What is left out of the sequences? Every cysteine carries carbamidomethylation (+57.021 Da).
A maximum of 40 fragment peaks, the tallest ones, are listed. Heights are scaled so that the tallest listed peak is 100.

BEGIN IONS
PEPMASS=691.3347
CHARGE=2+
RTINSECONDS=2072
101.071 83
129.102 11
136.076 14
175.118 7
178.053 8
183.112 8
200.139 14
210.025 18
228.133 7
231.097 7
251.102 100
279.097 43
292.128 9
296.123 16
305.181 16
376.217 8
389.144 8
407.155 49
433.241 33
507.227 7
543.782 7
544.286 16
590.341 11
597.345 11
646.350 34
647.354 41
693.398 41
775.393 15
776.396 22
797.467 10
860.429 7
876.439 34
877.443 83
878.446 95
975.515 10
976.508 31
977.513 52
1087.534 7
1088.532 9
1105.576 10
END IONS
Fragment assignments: 305.181 y3+, 376.217 y4+, 433.241 y5+, 646.350 y8+, 775.393 y9+, 876.439 y10+, 975.515 y11+, 279.097 b2+, 407.155 b3+, 129.102 y1-H2O+, 389.144 b3-H2O+, 251.102 a2+, 228.133 VGA internal, 101.071 imm. Q, 136.076 imm. Y
Assignment: DYQVTEGGVGAGTK - 99%
Error: +2.0 ppm
Backbone bonds with an ion: 8 of 13
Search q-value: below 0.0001
From protein: Polyketide cyclase (RAM_02265, A0A9R0NQT8)
Residues: 40-53
Species: Amycolatopsis mediterranei
Observed mass: 1380.655 Da

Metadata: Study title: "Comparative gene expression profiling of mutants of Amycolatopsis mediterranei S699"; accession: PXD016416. The sample analysed here came from Amycolatopsis mediterranei S699. Sample details: material: cells. The digestion used trypsin. The instrument used was Q Exactive.